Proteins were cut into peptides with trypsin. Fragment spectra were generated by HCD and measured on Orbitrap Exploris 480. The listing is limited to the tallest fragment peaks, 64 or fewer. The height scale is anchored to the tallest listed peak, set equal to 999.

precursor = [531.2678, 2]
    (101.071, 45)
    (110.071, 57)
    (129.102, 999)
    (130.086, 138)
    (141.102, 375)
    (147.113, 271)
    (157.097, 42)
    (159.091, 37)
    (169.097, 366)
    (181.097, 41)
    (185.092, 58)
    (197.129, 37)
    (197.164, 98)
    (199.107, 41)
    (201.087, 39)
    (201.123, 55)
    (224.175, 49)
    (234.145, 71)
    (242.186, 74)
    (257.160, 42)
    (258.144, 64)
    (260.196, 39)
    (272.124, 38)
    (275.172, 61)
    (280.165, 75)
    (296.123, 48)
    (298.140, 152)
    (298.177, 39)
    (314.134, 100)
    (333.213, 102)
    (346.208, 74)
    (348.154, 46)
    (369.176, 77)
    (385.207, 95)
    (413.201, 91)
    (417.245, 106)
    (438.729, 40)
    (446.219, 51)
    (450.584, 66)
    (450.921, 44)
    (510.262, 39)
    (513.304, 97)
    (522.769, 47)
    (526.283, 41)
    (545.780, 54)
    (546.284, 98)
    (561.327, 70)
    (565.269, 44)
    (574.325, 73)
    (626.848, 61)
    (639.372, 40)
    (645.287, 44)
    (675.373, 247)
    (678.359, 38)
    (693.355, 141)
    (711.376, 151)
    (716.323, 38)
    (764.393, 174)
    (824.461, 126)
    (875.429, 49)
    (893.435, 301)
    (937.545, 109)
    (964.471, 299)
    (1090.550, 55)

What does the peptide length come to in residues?
The peptide has 10 residues.

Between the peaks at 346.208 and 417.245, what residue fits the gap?
The interval measures 71.037 and matches alanine (A), residue mass 71.037.

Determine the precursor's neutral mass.
1060.521 Da [(m/z − 1.00728) × 2].

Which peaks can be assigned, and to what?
{"101.071": "immonium Q", "129.102": "y1-H2O", "130.086": "y1-NH3", "141.102": "a2", "147.113": "y1", "169.097": "b2", "201.087": "internal AE", "257.160": "y2-H2O", "258.144": "y2-NH3", "272.124": "internal AEA", "275.172": "y2", "298.140": "b3", "346.208": "y3", "348.154": "internal EAF", "369.176": "b4", "417.245": "y4", "546.284": "y5", "645.287": "b6", "693.355": "y6", "716.323": "b7", "764.393": "y7", "875.429": "y8-H2O", "893.435": "y8", "964.471": "y9"}

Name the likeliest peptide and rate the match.
PAEAFEAAQK
Conf.: very strong, 99%

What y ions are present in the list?
y1, y2, y3, y4, y5, y6, y7, y8 and y9.